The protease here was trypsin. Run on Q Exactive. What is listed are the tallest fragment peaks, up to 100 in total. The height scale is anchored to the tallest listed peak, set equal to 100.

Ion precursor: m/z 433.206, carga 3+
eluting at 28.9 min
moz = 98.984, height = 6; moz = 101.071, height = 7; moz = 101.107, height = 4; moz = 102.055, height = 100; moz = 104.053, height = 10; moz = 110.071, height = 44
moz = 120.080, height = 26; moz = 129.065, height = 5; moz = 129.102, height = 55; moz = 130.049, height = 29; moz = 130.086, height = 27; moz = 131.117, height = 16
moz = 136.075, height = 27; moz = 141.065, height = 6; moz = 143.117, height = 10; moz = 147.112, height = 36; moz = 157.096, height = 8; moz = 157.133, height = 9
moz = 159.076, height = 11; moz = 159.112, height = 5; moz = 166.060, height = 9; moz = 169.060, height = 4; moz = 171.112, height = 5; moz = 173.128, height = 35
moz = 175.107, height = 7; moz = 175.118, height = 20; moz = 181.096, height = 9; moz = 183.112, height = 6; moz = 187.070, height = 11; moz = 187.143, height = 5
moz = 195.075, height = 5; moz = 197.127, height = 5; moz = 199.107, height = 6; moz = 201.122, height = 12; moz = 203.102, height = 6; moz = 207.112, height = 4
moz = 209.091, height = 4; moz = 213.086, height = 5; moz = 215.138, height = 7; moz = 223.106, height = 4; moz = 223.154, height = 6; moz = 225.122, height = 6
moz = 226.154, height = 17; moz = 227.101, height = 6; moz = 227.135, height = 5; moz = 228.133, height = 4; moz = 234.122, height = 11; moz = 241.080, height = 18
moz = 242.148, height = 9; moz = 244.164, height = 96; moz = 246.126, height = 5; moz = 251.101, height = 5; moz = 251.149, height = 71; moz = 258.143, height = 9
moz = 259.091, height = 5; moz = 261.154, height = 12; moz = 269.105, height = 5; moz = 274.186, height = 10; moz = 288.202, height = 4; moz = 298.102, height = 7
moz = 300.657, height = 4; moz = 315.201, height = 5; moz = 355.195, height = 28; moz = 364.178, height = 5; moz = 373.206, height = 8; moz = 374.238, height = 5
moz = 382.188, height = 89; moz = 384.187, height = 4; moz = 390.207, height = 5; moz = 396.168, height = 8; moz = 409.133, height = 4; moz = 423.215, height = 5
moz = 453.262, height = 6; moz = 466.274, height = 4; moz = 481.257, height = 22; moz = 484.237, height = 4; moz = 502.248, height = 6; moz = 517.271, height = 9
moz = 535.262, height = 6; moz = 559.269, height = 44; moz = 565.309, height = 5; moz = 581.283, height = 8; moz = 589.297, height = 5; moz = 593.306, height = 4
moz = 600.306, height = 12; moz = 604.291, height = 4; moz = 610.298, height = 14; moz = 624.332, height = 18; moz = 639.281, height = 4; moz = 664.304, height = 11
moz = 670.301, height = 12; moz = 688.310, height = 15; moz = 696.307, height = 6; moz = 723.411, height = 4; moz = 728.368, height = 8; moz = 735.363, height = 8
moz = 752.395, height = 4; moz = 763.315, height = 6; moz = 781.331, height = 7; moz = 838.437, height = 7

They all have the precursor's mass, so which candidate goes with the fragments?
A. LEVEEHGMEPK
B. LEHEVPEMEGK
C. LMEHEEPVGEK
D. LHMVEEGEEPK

Best fit: D

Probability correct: 99%
Assignments:
Imm-E	102.055
y2	244.164
b3	382.188
b2	251.149
y1-H2O	129.102
Imm-H	110.071
y5	559.269
y1	147.112
y3-H2O	355.195
y1-NH3	130.086
b4	481.257
int(EE-H2O)	241.080
y2-H2O	226.154
y6	688.310
b5	610.298
y6-H2O	670.301
int(EG)	187.070
int(EG-CO)	159.076
Imm-M	104.053
y3	373.206
int(EP)	227.101
int(EP-CO)	199.107
y4	502.248
a2	223.154
a4	453.262
b3-H2O	364.178
int(HM)	269.105
y2-NH3	227.135
int(EE)	259.091
Imm-K	101.107
int(EP-H2O)	209.091
y4-H2O	484.237
int(EG-H2O)	169.060